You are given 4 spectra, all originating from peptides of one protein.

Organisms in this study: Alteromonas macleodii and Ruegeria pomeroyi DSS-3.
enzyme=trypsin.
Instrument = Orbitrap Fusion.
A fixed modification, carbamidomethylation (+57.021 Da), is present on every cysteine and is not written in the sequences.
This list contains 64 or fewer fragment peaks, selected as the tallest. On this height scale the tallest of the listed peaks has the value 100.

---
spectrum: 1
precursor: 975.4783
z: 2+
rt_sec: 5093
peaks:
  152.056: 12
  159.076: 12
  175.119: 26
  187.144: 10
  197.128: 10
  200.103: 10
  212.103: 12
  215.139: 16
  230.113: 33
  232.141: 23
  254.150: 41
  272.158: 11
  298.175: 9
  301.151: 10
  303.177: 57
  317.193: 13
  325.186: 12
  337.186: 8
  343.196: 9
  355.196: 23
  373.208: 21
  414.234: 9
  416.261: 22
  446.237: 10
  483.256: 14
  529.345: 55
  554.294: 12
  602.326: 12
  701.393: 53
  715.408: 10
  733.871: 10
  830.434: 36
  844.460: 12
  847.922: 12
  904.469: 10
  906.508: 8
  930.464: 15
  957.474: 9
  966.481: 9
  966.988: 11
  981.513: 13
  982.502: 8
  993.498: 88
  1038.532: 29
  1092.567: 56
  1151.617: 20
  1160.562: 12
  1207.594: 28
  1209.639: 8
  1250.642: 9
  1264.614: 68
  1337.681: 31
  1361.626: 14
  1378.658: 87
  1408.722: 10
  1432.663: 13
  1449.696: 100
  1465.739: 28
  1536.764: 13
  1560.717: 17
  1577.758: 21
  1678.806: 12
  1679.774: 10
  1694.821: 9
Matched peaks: 175.12: y1 +R; 232.14: y2 +G; 303.18: y3 +A; 416.26: y4 +I; 529.35: y5 +L; 701.39: y7 +GD; 830.43: y8 +E; 993.50: y9 +Y; 1092.57: y10 +V; 1207.59: y11 +D; 1264.61: y12 +G; 1378.66: y13 +N; 1449.70: y14 +A; 1577.76: y15 +Q; 1678.81: y16 +T; 159.08: b2 +GT; 272.16: b3 +L; 373.21: b4 +T; 1361.63: y13-NH3; 1432.66: y14-NH3; 1560.72: y15-NH3; 254.15: b3-H2O; 355.20: b4-H2O; 483.26: b5-H2O; 554.29: b6-H2O; 966.48: parent-H2O(2+); 187.14: internal-TL-CO; 197.13: internal-TL-H2O; 200.10: internal-QA; 212.10: internal-TQ-H2O; 215.14: internal-TL; 230.11: internal-TQ; 301.15: internal-TQA; 325.19: internal-LTQ-H2O; 343.20: internal-LTQ; 414.23: internal-LTQA; 966.99: parent-H2O(2+) isotope
Proposed peptides:
1) GTLTQANGDVYEGDLIAGR (confidence 0.99)

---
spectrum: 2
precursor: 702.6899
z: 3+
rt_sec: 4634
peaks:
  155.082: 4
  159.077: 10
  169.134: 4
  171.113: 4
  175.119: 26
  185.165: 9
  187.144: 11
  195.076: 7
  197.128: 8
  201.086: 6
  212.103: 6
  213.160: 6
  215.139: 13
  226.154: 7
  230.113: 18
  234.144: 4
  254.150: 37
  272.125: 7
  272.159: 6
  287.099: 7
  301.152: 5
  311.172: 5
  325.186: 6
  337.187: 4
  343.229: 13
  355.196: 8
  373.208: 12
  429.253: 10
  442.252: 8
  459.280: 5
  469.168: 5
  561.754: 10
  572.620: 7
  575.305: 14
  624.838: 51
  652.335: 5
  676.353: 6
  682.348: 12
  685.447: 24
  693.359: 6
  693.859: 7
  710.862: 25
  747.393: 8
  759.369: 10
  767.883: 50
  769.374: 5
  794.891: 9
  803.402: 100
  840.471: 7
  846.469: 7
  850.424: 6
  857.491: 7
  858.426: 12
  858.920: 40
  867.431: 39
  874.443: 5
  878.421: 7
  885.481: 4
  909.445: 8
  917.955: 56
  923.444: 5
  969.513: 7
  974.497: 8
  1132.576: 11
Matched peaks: 175.12: y1 +R; 459.28: y4 +AGR; 685.45: y6 +LI; 343.23: y6(2+); 857.49: y8 +GD; 429.25: y8(2+); 575.31: y10(2+) +YE; 624.84: y11(2+) +V; 682.35: y12(2+) +D; 710.86: y13(2+) +G; 767.88: y14(2+) +N; 803.40: y15(2+) +A; 867.43: y16(2+) +Q; 917.96: y17(2+) +T; 974.50: y18(2+) +L; 159.08: b2 +GT; 272.16: b3 +L; 373.21: b4 +T; 442.25: y4-NH3; 840.47: y8-NH3; 969.51: y9-NH3; 1132.58: y10-NH3; 759.37: y14-NH3(2+); 794.89: y15-NH3(2+); 858.43: y16-H2O(2+); 858.92: y16-NH3(2+); 909.45: y17-NH3(2+); 254.15: b3-H2O; 355.20: b4-H2O; 187.14: internal-TL-CO; 197.13: internal-TL-H2O; 212.10: internal-TQ-H2O; 215.14: internal-TL; 230.11: internal-TQ; 272.13: internal-GDV; 287.10: internal-NGD; 301.15: internal-TQA
Proposed peptides:
1) GTLTQANGDVYEGDLIAGRR (confidence 0.99)

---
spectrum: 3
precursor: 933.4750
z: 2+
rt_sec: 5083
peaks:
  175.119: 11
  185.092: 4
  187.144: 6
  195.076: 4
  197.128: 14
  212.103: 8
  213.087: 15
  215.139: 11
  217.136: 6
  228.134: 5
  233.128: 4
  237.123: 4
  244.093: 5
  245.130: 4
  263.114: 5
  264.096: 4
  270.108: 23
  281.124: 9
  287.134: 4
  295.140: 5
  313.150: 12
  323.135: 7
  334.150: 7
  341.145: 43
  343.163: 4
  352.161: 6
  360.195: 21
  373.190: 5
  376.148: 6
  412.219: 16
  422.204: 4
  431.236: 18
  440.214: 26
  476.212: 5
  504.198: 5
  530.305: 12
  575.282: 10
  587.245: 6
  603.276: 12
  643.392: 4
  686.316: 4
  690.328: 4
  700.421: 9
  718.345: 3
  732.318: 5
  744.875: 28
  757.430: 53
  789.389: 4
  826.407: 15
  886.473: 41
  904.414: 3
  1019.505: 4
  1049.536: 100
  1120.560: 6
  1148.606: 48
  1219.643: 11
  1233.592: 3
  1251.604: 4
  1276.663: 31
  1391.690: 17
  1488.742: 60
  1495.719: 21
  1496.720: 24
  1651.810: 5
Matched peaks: 175.12: y1 +R; 360.20: y3 +GQ; 431.24: y4 +A; 530.31: y5 +V; 643.39: y6 +I; 757.43: y8 +GG; 886.47: y9 +E; 1049.54: y10 +Y; 1148.61: y11 +V; 1219.64: y12 +A; 1276.66: y13 +G; 1391.69: y14 +D; 1488.74: y15 +P; 744.88: y15(2+); 1651.81: y16 +Y; 826.41: y16(2+); 215.14: b2 +IT; 718.35: b7; 197.13: b2-H2O; 187.14: a2; 185.09: internal-PD-CO; 213.09: internal-PD; 228.13: internal-GAV; 244.09: internal-DGA; 270.11: internal-PDG; 341.15: internal-PDGA; 343.16: internal-DGAV; 376.15: internal-YPD; 440.21: internal-PDGAV; 603.28: internal-PDGAVY
Proposed peptides:
1) ITYPDGAVYEGGIVAGQR (confidence 0.99)
Another precursor seems to contribute: NPSAPFMTSTLQQEASR, charge 2, m/z 932.94; its peaks: 212.10: b2; 1019.51: y9; 1120.56: y10; 1251.60: y11; 1495.72: y13

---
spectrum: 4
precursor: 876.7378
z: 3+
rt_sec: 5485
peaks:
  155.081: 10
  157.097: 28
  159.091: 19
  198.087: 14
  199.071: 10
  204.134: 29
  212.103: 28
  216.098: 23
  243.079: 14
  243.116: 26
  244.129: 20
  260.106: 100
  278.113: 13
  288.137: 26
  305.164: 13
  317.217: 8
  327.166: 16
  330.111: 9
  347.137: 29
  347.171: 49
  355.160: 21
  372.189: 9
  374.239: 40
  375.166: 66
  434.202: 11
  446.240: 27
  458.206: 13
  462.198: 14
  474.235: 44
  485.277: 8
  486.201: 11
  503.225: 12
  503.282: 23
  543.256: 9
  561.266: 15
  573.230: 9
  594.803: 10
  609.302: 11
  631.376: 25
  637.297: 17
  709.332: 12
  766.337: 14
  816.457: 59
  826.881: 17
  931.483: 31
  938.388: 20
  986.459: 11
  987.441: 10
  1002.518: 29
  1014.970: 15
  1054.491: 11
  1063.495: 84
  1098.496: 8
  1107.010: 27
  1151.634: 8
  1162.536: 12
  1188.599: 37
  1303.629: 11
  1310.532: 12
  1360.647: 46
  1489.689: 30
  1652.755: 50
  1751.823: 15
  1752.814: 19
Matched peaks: 204.13: y2 +GK; 317.22: y3 +L; 374.24: y4 +G; 503.28: y5 +E; 631.38: y6 +K; 816.46: y8 +GQ; 931.48: y9 +D; 1002.52: y10 +A; 1188.60: y11 +W; 594.80: y11(2+); 1303.63: y12 +D; 1360.65: y13 +G; 1489.69: y14 +E; 1652.76: y15 +Y; 826.88: y15(2+); 1751.82: y16 +V; 986.46: y18(2+) +GY; 1014.97: y19(2+) +G; 1063.50: y20(2+) +P; 1107.01: y21(2+) +S; 157.10: b2 +GV; 288.14: b3 +M; 503.23: b5 +QS; 1054.49: y20-H2O(2+); 1098.50: y21-NH3(2+); 1162.54: y22-NH3(2+); 486.20: b5-NH3; 155.08: internal-PG; 198.09: internal-QS-H2O; 212.10: internal-PGG; 216.10: internal-QS; 260.11: internal-MQ; 278.11: internal-GGY; 347.14: internal-MQS; 375.17: internal-PGGY; 474.24: internal-PGGYV; 637.30: internal-PGGYVY; 159.09: immonium W; 1752.81: y16 isotope
Proposed peptides:
1) GVMQSPGGYVYEGDWADGQKEGLGK (confidence 0.99)

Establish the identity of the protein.
MORN repeat protein (SPO0425, Q5LWB7, Ruegeria pomeroyi).

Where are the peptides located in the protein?
GVMQSPGGYVYEGDWADGQKEGLGK (143-167), ITYPDGAVYEGGIVAGQR (168-185), GTLTQANGDVYEGDLIAGR (212-230), GTLTQANGDVYEGDLIAGRR (212-231).

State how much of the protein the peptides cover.
Of the 470 residues in the protein, the peptides cover 63, or 13%.